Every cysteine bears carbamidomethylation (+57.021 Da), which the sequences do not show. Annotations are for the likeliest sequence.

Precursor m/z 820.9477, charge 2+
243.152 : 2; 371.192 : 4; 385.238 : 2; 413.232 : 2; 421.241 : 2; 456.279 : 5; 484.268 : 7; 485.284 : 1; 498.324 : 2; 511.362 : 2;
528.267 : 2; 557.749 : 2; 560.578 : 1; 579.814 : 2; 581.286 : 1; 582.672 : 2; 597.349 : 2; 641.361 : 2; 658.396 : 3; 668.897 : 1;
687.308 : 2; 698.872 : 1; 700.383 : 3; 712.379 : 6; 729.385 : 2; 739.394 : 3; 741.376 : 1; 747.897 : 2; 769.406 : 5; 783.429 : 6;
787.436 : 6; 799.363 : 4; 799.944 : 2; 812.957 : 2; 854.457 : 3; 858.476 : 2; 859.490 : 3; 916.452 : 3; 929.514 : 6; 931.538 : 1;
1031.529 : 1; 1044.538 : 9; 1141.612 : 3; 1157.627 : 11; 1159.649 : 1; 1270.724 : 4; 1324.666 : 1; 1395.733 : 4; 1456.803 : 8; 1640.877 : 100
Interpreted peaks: 371.192 = b4, 456.279 = a5, 484.268 = b5, 597.349 = b6, 641.361 = y7-NH3, 658.396 = y7, 700.383 = y14^2, 712.379 = b7, 739.394 = b16-NH3^2, 747.897 = b16^2, 783.429 = b8, 787.436 = y8, 854.457 = b9, 858.476 = y9, 929.514 = y10, 1044.538 = y11, 1157.627 = y12, 1270.724 = y13, 1324.666 = b14, 1395.733 = b15, 1456.803 = y15
Ranked matches: {"LAGEILDAAEGRGAAVK": 0.99}
Matched intensity: 39%
Observed mass: 1639.881 Da

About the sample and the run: The proteins underwent trypsin digestion. The data come from timsTOF Pro.